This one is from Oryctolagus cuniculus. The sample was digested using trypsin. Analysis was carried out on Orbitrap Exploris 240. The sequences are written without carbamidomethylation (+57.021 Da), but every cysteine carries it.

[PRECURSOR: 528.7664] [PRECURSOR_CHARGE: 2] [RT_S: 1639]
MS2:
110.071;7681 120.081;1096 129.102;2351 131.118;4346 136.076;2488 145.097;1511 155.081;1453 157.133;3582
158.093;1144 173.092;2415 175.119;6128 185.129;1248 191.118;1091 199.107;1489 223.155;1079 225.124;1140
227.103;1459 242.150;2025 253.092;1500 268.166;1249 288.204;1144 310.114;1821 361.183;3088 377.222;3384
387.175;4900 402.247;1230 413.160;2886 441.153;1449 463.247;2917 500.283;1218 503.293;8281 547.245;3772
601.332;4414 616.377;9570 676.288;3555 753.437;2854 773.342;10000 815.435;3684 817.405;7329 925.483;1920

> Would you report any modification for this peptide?
Negative.

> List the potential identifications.
MGDHLTNIR (confidence 99%)

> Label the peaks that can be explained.
616.38 -> y5, 503.29 -> y4, 110.07 -> imm H, 175.12 -> y1, 377.22 -> y6^2, 463.25 -> y8^2, 413.16 -> a4, 753.44 -> y6, 925.48 -> y8, 310.11 -> internal GDH, 441.15 -> b4, 402.25 -> y3, 158.09 -> y1-NH3, 288.20 -> y2
Probable second peptide in the scan: ATLPEADGER, 2+, precursor 529.76. Ions: 173.09 -> b2, 361.18 -> y3, 547.25 -> y5, 676.29 -> y6, 773.34 -> y7